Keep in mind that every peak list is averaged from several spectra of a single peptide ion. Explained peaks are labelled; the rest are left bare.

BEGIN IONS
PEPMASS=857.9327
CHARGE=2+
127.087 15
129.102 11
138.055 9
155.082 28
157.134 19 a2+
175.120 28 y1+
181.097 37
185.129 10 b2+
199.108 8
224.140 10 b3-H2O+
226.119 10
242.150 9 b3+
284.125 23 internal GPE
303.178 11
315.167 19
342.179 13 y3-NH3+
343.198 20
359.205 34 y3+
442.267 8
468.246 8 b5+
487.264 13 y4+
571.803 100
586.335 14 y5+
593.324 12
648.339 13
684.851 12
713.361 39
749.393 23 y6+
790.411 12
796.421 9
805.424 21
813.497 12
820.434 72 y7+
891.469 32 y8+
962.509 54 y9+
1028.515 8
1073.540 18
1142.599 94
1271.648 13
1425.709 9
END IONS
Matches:
1. ALGPEPM[Carbamidomethyl]AAAYVQPSR (confident, 98%)
Modified residues: carbamidomethylation on M7 | Formula: C75H119N21O23S | Theoretical neutral mass: 1713.8508 Da | Explained intensity: 40% | Cleavages seen: 11 of 15 | Order not shown by the fragments: A1-L2, P4-E5, P6-M7, P14-S15

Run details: The sample comes from Escherichia coli. Precursor fragmentation: HCD.